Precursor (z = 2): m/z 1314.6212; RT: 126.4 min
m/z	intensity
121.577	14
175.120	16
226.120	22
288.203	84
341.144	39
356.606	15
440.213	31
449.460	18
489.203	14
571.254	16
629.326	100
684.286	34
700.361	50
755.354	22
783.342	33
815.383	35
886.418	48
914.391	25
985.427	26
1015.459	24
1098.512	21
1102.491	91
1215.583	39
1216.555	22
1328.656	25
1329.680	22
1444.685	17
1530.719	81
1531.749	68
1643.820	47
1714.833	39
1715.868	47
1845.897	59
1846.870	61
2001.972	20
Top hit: VDEPQDVMALSDLLSEADAPEDLR
P(correct): 99%
Modified residues: none; Formula: C110H178N28O44S; Calculated monoisotopic mass: 2627.2272 Da; Explained intensity: 76%; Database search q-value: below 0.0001
Matched peaks: 629.326 is y5+, 1102.491 is y10+, 288.203 is y2+, 1530.719 is y14+, 1845.897 is y17+, 700.361 is y6+, 886.418 is y8+, 1643.820 is y15+, 341.144 is internal PQD, 1215.583 is y11+, 1714.833 is y16+, 815.383 is y7+, 684.286 is b6+, 783.342 is b7+, 440.213 is internal PQDV, 985.427 is b9+, 1328.656 is y12+, 914.391 is b8+, 1015.459 is y9+, 755.354 is a7+, 226.120 is internal PQ, 1098.512 is b10+, 175.120 is y1+, 571.254 is internal PQDVM

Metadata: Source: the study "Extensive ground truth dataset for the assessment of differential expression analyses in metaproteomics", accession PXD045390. Proteolytic enzyme: trypsin. Instrument = Orbitrap Exploris 480; fragmentation = HCD.